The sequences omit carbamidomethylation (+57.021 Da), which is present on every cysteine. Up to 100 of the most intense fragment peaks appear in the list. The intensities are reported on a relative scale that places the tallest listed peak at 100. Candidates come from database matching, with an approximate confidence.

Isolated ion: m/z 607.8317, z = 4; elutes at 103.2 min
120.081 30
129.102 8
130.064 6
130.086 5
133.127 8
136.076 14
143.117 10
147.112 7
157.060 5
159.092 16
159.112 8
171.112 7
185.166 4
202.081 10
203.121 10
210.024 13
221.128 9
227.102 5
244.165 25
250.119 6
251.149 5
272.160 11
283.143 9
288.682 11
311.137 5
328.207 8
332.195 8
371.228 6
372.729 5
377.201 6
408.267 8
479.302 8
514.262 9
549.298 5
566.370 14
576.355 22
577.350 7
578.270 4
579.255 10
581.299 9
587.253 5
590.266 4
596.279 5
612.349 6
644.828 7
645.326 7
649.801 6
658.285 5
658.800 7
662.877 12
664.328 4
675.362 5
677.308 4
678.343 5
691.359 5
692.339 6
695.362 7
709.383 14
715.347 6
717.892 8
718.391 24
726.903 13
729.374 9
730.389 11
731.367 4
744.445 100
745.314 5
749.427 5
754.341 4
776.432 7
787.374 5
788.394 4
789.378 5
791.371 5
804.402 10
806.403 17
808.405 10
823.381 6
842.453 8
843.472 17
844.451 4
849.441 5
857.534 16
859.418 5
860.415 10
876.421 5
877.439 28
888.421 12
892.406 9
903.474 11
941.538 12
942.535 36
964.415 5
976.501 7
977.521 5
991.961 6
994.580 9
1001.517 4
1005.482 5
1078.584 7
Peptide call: K[Label:2H(4)]SPTMEQAVQTASAHLPAPAAVGR[Label:13C(6)] - confident, 99%
Precursor mass error: +1.6 ppm
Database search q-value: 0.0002
Source protein: Protein LSM14 homolog A (LSM14A, Q8ND56)
Position in protein: 191-214
Taxon: Homo sapiens
Precursor neutral mass: 2427.298 Da
Residues whose order the peaks leave open: K1-P3, T4-M5, A12-A14, P17-A18, A21-R24
Assigned peaks: 744.445 y8, 877.439 b8, 718.391 y15-NH3 2+, 576.355 y6, 806.403 b7, 857.534 y9, 726.903 y15 2+, 662.877 y14 2+, 288.682 y6 2+, 860.415 b8-NH3, 994.580 y10, 332.195 y10 3+, 717.892 y15-H2O 2+, 408.267 y4, 159.112 b3 2+, 479.302 y5, 776.432 y16 2+, 976.501 b9, 612.349 y13 2+, 549.298 b5, 678.343 b6, 658.285 internal PTMEQA, 849.441 a8, 372.729 y8 2+, 859.418 b8-H2O, 587.253 internal PTMEQ, 789.378 b7-NH3, 788.394 b7-H2O

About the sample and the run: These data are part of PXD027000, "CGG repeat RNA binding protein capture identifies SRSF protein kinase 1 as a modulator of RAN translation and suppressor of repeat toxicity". Organism of origin: Homo sapiens. Sample conditions: strain: HEK293T; material: cells; extract: FLAG pull-down of PP7-tagged RNA. The protease used was trypsin. Mass spectrometer Orbitrap Fusion, fragmentation HCD.